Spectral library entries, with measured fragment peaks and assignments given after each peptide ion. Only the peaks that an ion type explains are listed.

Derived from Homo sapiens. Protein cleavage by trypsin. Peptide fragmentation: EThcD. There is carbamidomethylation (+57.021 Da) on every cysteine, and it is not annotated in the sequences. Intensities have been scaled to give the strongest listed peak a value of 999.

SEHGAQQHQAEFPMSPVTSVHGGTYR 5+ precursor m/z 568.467
428.190   999 (c4);
446.706   646 (c8(2+));
510.736   588 (c9(2+));
538.264   512 (z5+H);
546.255   425 (c10(2+));
622.813   779 (z12(2+));
627.286   556 (c6);
798.356   979 (c14(2+));
804.716   616 (z22(3+));
806.381   743 (c23(3+));
810.393   611 (z15(2+));
869.409   907 (z24(3+));
874.914   430 (z16(2+));
894.412   691 (c25(3+));
910.434   582 (z17(2+));
974.461   589 (z18(2+));
990.457   530 (c18(2+));
1083.504   425 (c20(2+))
Reliability: 0.99

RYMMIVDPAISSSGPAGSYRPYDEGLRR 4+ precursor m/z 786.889
315.202   124 (z2);
337.199   376 (c2);
428.288   121 (z3);
468.240   595 (c3);
573.302   999 (z9(2+));
614.350   359 (z5);
697.844   111 (y11-NH3(2+));
698.349   330 (z11(2+));
698.852   455 (z11(2+) iso1);
811.433   996 (c6);
839.417   453 (z15(2+));
839.918   676 (z15(2+) iso1);
882.933   325 (z16(2+));
969.963   152 (z18(2+));
970.466   221 (z18(2+) iso1);
1062.029   106 (z20(2+));
1168.065   596 (z22(2+));
1207.634   241 (c10);
1209.091   295 (c22(2+));
1266.605   473 (c23(2+));
1294.664   200 (c11);
1331.131   131 (c24(2+));
1339.661   478 (z25(2+));
1359.641   121 (c25(2+));
1381.696   166 (c12);
1382.703   171 (c12 iso1);
1405.182   501 (z26(2+));
1416.178   134 (c26(2+));
1467.720   124 (c13-H);
1468.730   443 (y12);
1486.714   183 (z27(2+));
1494.229   546 (c27(2+));
1678.826   107 (z15+H);
1749.849   140 (c17-H);
1750.860   223 (c17);
1751.863   289 (c17 iso1)
Reliability: 0.99

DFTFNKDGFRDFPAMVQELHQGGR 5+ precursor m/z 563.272
401.203   188 (z4);
528.246   266 (c4);
623.305   852 (c10(2+));
623.807   999 (c10(2+) iso1);
642.289   447 (c5);
680.819   445 (c11(2+));
681.320   482 (c11(2+) iso1);
681.992   783 (z18(3+));
727.362   624 (z13(2+));
762.705   241 (z20(3+));
763.039   461 (z20(3+) iso1);
770.384   937 (c6);
784.875   922 (z14(2+));
805.052   343 (c20(3+));
805.387   588 (c20(3+) iso1);
811.727   196 (z21(3+));
838.398   362 (c14(2+));
845.411   273 (z22(3+));
847.737   366 (c21(3+));
885.753   395 (c23(3+));
903.916   245 (c15(2+));
942.433   187 (c8);
1082.001   210 (c18(2+));
1089.499   231 (c9);
1139.562   186 (z10+H);
1245.602   198 (c10);
1246.606   222 (c10 iso1);
1569.746   175 (z14+H)
Reliability: 0.99

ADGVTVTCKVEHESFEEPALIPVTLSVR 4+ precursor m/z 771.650
159.100   179 (z1);
360.188   224 (c4);
361.220   97 (y3);
386.241   145 (y7(2+));
474.305   104 (y4);
559.334   99 (z5);
575.353   86 (y5);
657.829   143 (c12(2+));
722.350   168 (c13(2+));
765.867   98 (c14(2+));
821.384   264 (c8);
829.464   180 (y15(2+));
829.965   213 (y15(2+) iso1);
839.401   177 (c15(2+));
868.540   174 (z8);
885.975   107 (z16(2+));
893.985   111 (y16(2+));
903.923   289 (c16(2+));
954.505   102 (z17(2+));
961.170   245 (z26(3+));
999.512   218 (z27(3+));
999.847   453 (z27(3+) iso1);
1048.548   280 (c10);
1109.031   231 (c20(2+));
1132.608   287 (z20(2+));
1140.618   168 (y20(2+));
1157.061   182 (b21(2+));
1157.563   325 (b21(2+) iso1);
1177.590   153 (c11);
1263.146   92 (z22(2+));
1263.637   305 (c23(2+));
1278.757   200 (z12);
1312.681   147 (z23(2+));
1314.160   452 (c24(2+));
1314.658   973 (c12);
1363.208   290 (z24(2+));
1370.700   999 (c25(2+));
1407.801   91 (z13);
1443.698   184 (c13);
1463.750   688 (c27(2+));
1641.902   108 (z15);
1642.908   177 (z15+H);
1657.920   96 (y15);
1771.948   155 (z16+H)
Reliability: 0.99